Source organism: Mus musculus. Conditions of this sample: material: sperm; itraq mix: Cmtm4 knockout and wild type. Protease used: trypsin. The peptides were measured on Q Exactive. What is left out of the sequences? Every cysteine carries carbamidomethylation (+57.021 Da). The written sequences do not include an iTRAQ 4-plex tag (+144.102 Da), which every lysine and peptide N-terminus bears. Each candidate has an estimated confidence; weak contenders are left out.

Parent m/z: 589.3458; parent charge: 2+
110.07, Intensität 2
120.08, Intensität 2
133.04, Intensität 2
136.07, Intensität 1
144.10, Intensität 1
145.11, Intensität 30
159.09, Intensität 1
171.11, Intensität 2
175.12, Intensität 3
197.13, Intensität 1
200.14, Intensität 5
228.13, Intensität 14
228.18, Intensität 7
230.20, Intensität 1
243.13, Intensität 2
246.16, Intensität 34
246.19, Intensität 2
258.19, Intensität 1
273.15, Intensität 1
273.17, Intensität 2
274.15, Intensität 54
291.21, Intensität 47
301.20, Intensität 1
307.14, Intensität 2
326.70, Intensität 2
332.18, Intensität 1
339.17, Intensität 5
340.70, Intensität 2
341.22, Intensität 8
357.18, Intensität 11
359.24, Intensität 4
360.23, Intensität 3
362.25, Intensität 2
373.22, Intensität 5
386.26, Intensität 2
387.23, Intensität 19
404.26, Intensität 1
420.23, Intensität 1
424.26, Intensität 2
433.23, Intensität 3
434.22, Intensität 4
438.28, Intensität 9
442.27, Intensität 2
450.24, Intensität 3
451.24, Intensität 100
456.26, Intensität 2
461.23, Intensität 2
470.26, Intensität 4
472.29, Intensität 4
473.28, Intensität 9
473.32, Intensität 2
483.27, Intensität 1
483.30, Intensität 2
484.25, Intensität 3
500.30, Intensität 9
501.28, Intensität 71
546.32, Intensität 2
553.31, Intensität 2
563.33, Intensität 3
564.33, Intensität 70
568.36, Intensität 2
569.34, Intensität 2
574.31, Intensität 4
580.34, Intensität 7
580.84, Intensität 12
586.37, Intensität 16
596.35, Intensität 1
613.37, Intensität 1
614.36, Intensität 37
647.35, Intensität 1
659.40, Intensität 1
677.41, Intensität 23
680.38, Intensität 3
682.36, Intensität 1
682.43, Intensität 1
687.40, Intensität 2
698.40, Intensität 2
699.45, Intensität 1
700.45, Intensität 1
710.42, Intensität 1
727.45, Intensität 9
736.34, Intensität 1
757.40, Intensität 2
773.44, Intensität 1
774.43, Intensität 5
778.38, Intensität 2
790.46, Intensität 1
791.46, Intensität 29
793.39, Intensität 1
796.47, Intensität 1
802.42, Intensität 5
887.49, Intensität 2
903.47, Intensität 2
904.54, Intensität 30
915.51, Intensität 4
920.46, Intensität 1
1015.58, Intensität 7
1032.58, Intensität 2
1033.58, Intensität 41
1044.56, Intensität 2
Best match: ELNIICK
Match probability: 0.99
Elemental formula: C46[13C]6H92N12[15N]2O14S
Theoretical neutral mass: 1176.6780 Da
Bonds covered: 6 of 6
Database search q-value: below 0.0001
Species: Mus musculus
Measured neutral mass: 1176.677 Da
Residues whose order the peaks leave open: none
Assignments: C(cam) immonium = 133.04 | whole tag = 145.11 | LN-CO internal = 200.14 | LN internal = 228.13 | a1+ = 246.16 | b1+ = 274.15 | y1+ = 291.21 | LNI internal = 341.22 | a2+ = 359.24 | b2+ = 387.23 | y2-H2O+ = 433.23 | y2-NH3+ = 434.22 | y2+ = 451.24 | a3+ = 473.28 | b3-H2O+ = 483.27 | b3-NH3+ = 484.25 | b3+ = 501.28 | y3-H2O+ = 546.32 | y3+ = 564.33 | precursor-H2O++ = 580.34 | precursor-NH3++ = 580.84 | a4+ = 586.37 | b4-H2O+ = 596.35 | b4+ = 614.36 | y4-H2O+ = 659.40 | y4+ = 677.41 | a5+ = 699.45 | b5-NH3+ = 710.42 | b5+ = 727.45 | y5-NH3+ = 774.43 | y5+ = 791.46 | y6+ = 904.54